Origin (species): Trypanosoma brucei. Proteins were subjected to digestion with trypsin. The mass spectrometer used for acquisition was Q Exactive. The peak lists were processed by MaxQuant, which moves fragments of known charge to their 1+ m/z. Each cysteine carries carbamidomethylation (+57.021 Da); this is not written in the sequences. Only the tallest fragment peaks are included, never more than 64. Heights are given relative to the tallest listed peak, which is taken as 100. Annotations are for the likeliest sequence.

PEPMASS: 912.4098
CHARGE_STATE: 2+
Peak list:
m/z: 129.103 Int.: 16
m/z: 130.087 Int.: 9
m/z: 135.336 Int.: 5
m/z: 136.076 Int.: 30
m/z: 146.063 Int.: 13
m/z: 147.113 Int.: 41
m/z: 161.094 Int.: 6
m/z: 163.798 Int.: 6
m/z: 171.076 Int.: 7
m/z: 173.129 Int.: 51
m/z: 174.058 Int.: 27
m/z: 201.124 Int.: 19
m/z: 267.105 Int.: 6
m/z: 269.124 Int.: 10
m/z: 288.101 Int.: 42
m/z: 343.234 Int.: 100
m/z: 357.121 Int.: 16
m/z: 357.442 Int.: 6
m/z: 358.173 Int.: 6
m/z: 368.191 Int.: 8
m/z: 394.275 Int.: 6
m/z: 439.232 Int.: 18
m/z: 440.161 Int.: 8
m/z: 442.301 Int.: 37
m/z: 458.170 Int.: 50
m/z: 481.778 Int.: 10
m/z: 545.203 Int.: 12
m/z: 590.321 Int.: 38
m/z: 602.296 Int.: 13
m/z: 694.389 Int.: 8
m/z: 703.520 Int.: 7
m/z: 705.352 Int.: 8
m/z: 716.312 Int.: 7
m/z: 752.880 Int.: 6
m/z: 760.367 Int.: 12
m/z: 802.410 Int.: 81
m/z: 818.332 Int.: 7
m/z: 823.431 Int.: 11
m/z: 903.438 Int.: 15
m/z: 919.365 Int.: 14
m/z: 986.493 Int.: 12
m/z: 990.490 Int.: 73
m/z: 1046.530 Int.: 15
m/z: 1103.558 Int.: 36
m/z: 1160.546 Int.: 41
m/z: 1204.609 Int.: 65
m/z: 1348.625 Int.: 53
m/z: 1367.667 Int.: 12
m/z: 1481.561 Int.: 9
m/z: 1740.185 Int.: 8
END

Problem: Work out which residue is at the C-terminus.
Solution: Lysine (K).

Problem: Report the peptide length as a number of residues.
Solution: Its length is 16 residues.

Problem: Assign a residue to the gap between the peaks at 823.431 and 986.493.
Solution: The residue matching the gap of 163.062 is tyrosine (Y), residue mass 163.063.

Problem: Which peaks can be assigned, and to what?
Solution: 147.113 is y1 +K; 343.234 is y3 +PV; 442.301 is y4 +V; 694.389 is y6 +HD; 823.431 is y7 +E; 986.493 is y8 +Y; 1160.546 is y10 +SS; 1348.625 is y12 +ST; 174.058 is b1 +[Acetyl]-M; 288.101 is b2 +N; 129.103 is y1-H2O; 130.087 is y1-NH3; 357.121 is b3-H2O; 458.170 is b4-H2O; 545.203 is b5-H2O; 146.063 is a1; 136.076 is imm(Y)

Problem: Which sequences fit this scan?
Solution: [Acetyl]-MNSTSTSSYEHDVPVK, confident, 99%